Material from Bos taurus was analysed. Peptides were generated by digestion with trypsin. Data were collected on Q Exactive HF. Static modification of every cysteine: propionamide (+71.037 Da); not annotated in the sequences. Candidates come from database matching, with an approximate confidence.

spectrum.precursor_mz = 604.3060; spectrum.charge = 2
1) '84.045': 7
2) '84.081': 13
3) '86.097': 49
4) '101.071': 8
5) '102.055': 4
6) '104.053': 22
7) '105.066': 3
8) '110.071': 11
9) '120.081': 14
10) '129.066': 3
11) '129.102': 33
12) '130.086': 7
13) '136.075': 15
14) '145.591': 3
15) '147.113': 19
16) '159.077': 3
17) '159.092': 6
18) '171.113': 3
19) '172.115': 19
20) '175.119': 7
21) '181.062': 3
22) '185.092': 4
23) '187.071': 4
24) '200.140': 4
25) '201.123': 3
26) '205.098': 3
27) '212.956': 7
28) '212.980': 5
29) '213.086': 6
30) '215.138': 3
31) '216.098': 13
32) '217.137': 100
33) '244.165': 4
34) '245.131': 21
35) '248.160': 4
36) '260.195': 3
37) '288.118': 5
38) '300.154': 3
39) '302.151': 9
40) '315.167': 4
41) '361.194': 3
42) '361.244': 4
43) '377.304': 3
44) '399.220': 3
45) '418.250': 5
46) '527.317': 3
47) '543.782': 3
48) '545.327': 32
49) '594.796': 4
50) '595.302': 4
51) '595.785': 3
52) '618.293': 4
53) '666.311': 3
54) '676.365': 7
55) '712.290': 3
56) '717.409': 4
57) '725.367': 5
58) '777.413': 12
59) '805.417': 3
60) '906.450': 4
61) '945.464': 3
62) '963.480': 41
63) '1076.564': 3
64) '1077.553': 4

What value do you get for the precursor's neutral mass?
Multiplying (m/z − 1.00728) by 2 gives a neutral mass of 1206.597 Da.

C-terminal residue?
The residue is lysine (K).

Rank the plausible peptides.
MLGETMPSITK
ID confidence: 0.99
Close rivals: -

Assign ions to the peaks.
immonium E-H2O (84.045), immonium K-NH3 (84.081), immonium L/I (86.097), immonium E (102.055), immonium M (104.053), y1-H2O (129.102), y1-NH3 (130.086), y1 (147.113), GE-CO internal (159.077), LG internal (171.113), PS internal (185.092), GE internal (187.071), SI internal (201.123), IT internal (215.138), a2 (217.137), b2 (245.131), y2 (248.160), GET internal (288.118), LGE internal (300.154), b3 (302.151), y3 (361.244), PSIT internal (399.220), y5-H2O (527.317), y5 (545.327), p-H2O(2+) (595.302), p-NH3(2+) (595.785), y6 (676.365), y7 (777.413), y8 (906.450), y9-H2O (945.464), y9 (963.480), y10 (1076.564)

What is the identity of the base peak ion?
The signal at m/z 217.137 is annotated a2: the first 2 residues (ML), charge 1+, minus CO.